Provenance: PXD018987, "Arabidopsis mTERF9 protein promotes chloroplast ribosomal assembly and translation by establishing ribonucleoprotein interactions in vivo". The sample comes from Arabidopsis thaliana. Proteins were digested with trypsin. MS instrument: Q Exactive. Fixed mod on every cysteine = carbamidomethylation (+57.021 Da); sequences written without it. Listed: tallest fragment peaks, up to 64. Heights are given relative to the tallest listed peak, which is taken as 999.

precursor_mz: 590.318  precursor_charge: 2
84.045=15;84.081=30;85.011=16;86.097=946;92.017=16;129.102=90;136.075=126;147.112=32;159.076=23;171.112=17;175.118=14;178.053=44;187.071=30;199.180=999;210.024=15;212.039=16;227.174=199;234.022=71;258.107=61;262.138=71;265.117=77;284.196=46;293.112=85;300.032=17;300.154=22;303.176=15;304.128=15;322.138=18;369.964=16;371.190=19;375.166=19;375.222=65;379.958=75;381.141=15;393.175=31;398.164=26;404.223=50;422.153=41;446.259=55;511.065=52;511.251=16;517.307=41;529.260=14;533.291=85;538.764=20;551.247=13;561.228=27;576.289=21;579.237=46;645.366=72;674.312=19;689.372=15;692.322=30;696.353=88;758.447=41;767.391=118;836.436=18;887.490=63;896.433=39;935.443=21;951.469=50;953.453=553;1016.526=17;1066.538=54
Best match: LIGEAYSAIDK
Assignment confidence: 99%
PTMs: none; Calculated mass: 1178.6183 Da; Cleavages seen: 10 of 10; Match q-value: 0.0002; Neutral mass: 1178.621 Da
Fragment matches: 147.112 y1, 262.138 y2, 375.222 y3, 446.259 y4, 533.291 y5, 696.353 y6, 767.391 y7, 896.433 y8, 953.453 y9, 1066.538 y10, 227.174 b2, 284.196 b3, 129.102 y1-H2O, 935.443 y9-H2O, 199.180 a2, 159.076 int(SA), 171.112 int(IG), 187.071 int(GE), 258.107 int(GEA), 300.154 int(IGE), 304.128 int(AYS-H2O), 322.138 int(AYS), 371.190 int(IGEA), 393.175 int(AYSA), 84.045 imm. E-H2O, 84.081 imm. K-NH3, 86.097 imm. L/I, 136.075 imm. Y